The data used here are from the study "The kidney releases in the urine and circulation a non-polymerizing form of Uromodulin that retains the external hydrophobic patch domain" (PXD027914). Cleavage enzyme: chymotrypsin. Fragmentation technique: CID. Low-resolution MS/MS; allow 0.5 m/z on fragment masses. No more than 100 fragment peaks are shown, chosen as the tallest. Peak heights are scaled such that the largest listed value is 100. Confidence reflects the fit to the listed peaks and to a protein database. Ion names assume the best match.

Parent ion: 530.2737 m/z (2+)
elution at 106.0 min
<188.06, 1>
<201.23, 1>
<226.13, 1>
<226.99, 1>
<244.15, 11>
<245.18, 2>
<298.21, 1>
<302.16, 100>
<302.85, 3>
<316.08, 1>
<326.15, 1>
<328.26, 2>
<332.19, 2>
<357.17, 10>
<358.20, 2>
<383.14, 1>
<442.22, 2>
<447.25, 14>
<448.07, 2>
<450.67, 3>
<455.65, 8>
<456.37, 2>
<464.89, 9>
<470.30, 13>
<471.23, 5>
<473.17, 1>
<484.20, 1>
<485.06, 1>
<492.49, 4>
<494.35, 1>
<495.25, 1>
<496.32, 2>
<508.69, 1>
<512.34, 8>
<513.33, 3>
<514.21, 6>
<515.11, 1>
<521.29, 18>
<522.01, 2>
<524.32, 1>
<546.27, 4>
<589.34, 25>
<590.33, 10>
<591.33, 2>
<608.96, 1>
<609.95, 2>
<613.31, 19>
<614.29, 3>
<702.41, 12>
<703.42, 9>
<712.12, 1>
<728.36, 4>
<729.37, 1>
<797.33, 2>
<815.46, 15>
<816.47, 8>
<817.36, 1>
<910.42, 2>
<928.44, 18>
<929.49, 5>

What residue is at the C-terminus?
Leucine or isoleucine, symbol L/I.

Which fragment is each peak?
928.44 → b8
521.29 → p-H2O++
815.46 → y7
702.41 → y6
816.47 → y7 13C
929.49 → b8 13C
728.36 → b6
729.37 → b6 13C

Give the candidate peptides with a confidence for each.
EDLPLC(cam)SIL [95%]

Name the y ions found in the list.
y6 and y7.

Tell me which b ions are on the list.
b6 and b8.

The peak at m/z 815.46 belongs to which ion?
The peak at m/z 815.46 comes from y7, that is, the last 7 residues (LPLCSIL), charge 1+.